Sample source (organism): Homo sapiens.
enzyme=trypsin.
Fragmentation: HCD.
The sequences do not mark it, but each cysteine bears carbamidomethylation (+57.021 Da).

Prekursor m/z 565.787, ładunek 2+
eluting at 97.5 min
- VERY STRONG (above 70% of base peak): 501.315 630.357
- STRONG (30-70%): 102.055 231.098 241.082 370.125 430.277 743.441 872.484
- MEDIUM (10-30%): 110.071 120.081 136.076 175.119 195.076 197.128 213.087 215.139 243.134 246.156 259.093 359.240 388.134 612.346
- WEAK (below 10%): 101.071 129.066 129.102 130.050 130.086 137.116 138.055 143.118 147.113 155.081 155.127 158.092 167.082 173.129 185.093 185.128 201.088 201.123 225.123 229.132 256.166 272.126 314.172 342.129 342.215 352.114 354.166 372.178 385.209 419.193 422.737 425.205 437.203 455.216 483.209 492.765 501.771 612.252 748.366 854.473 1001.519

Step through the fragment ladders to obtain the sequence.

The precursor at m/z 565.787, charge 2+, has a neutral mass of 1129.559 Da.

Starting from water plus a proton (19.018), the y series reads from the C-terminus:
y1 175.119: +156.101 = R
y2 246.156: +71.037 = A
y3 359.240: +113.084 = L/I
y4 430.277: +71.037 = A
y5 501.315: +71.038 = A
y6 630.357: +129.042 = perhaps E
y7 743.441: +113.084 = L/I
y8 872.484: +129.043 = E
y9 1001.519: +129.035 = E
Last y -> MH+ (whole peptide): 129.05 = E

Reading the b ions from the N-terminus, with a proton (1.007) as the start:
b2 259.093: +258.086 = perhaps E + E
b3 388.134: +129.041 = E

That gives EEEL[gap 129.042]AALAR; these steps do not settle the rest. Mass does not tell L from I, so L stands for either.

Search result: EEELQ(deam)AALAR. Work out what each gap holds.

The gap of 129.042 is Q(deam), calculated 129.043.
The whole peptide comes to 1129.562 Da, against 1129.559 measured.

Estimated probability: 0.99
Fragment annotation: 175.119 is y(1), 246.156 is y(2), 359.240 is y(3), 430.277 is y(4), 501.315 is y(5), 630.357 is y(6), 743.441 is y(7), 872.484 is y(8), 1001.519 is y(9), 259.093 is b(2), 388.134 is b(3), 158.092 is y(1)-17, 229.132 is y(2)-17, 342.215 is y(3)-17, 854.473 is y(8)-18, 241.082 is b(2)-18, 370.125 is b(3)-18, 483.209 is b(4)-18, 612.252 is b(5)-18, 102.055 is a(1), 231.098 is a(2), 185.128 is int. AL, 201.088 is int. Q(deam)A, 215.139 is int. EL-28, 225.123 is int. EL-18, 243.134 is int. EL, 256.166 is int. AAL, 272.126 is int. Q(deam)AA, 314.172 is int. LQ(deam)A, 354.166 is int. EEL-18, 372.178 is int. EEL, 385.209 is int. LQ(deam)AA